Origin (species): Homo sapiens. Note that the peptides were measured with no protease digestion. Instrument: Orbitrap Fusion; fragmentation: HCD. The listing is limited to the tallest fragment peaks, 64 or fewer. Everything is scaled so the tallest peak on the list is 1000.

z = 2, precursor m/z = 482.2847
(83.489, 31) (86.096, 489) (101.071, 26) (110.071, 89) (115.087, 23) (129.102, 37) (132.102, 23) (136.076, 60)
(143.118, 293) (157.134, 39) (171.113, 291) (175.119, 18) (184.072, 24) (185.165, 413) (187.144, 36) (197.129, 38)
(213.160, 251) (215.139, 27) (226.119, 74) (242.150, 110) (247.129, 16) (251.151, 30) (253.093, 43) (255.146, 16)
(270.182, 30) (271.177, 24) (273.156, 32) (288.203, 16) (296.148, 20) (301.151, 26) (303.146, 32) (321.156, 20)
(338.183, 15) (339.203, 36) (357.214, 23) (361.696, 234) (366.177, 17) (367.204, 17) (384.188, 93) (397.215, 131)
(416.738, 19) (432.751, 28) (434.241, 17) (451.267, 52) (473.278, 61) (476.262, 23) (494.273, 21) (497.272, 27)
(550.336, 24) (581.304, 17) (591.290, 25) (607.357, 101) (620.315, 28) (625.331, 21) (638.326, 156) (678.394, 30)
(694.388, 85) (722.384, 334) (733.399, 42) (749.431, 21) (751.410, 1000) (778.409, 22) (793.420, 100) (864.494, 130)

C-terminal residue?
Leucine or isoleucine, written L/I.

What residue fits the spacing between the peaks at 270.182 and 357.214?
They sit 87.032 apart, and that matches serine (S) (residue mass 87.032).

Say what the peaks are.
m/z 132.102: y(1) +I
m/z 288.203: y(2) +R
m/z 451.267: y(3) +Y
m/z 550.336: y(4) +V
m/z 607.357: y(5) +G
m/z 694.388: y(6) +S
m/z 751.410: y(7) +G
m/z 864.494: y(8) +L
m/z 432.751: y(8)++
m/z 213.160: b(2) +VL
m/z 270.182: b(3) +G
m/z 357.214: b(4) +S
m/z 416.738: b(8)++
m/z 271.177: y(2)-NH3
m/z 434.241: y(3)-NH3
m/z 733.399: y(7)-H2O
m/z 367.204: y(7)-H2O++
m/z 339.203: b(4)-H2O
m/z 185.165: a(2)
m/z 473.278: precursor-H2O++
m/z 301.151: int(GSGV)
m/z 476.262: int(GVYR)
m/z 86.096: immonium L/I
m/z 136.076: immonium Y

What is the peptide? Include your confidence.
VLGSGVYRI - 0.99
Probably co-isolated: GLAPQIHDL (2+), giving b(2) 171.113, b(3) 242.150, y(2) 247.129, y(3) 384.188, y(4) 497.272, y(5) 625.331, y(6) 722.384, y(7) 793.420